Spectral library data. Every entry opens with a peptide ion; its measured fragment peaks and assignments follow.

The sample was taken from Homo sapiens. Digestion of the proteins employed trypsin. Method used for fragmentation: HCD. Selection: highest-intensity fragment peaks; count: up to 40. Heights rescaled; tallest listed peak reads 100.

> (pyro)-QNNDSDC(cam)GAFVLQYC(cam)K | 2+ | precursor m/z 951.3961
101.072 / 19 = imm Q, 110.072 / 23, 120.081 / 55 = imm F, 129.102 / 43 = y1-H2O+, 130.086 / 23 = y1-NH3+, 133.043 / 18 = imm C(cam), 136.076 / 75 = imm Y, 147.113 / 33 = y1+, 175.119 / 25, 181.097 / 23,
208.072 / 11 = b2-H2O+, 226.119 / 11, 233.165 / 11, 242.150 / 20 = internal LQ, 261.160 / 18, 289.096 / 20 = internal C(cam)GA, 289.131 / 11 = y2-H2O+, 307.143 / 100 = y2+, 324.102 / 24 = internal YC(cam), 340.126 / 29 = b3+,
438.126 / 20 = b4-NH3+, 455.151 / 57 = b4+, 470.207 / 93 = y3+, 525.159 / 19 = b5-NH3+, 542.187 / 32 = b5+, 580.255 / 26 = y4-H2O+, 581.243 / 37 = y4-NH3+, 598.268 / 38 = y4+, 630.283 / 19, 639.201 / 31 = b6-H2O+,
657.213 / 10 = b6+, 711.347 / 75 = y5+, 783.254 / 10, 810.406 / 36 = y6+, 928.275 / 20 = b9-NH3+, 957.492 / 39 = y7+, 1085.548 / 19 = y9+, 1162.506 / 21, 1245.576 / 11 = y10+, 1259.555 / 75
Assignment confidence: 99%

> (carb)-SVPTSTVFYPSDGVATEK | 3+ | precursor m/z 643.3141
120.081 / 33 = imm F, 131.045 / 6 = b1+, 136.076 / 100 = imm Y, 147.113 / 8 = y1+, 157.097 / 7 = internal GV, 171.113 / 7 = internal VA, 185.092 / 8 = internal PS, 199.108 / 11 = internal PT, 212.103 / 38 = b2-H2O+, 230.113 / 9 = b2+,
240.134 / 10, 258.145 / 8 = y2-H2O+, 268.129 / 8, 301.187 / 9, 351.166 / 7, 369.177 / 16, 383.192 / 8, 387.188 / 12 = internal PTST, 398.153 / 17, 414.234 / 10,
421.209 / 7, 448.240 / 8 = y4+, 452.224 / 66 = y9++, 468.246 / 17, 478.230 / 9, 486.256 / 18 = internal PTSTV, 496.276 / 8, 604.224 / 10, 604.331 / 11 = y6+, 615.313 / 11,
633.324 / 29 = internal PTSTVF, 697.352 / 12 = b7-H2O+, 719.356 / 9 = y7+, 796.385 / 7, 806.390 / 19 = y8+, 849.913 / 8 = y16++, 885.429 / 7 = y9-H2O+, 903.441 / 89 = y9+, 1066.505 / 17 = y10+, 1213.572 / 18 = y11+
Assignment confidence: 99%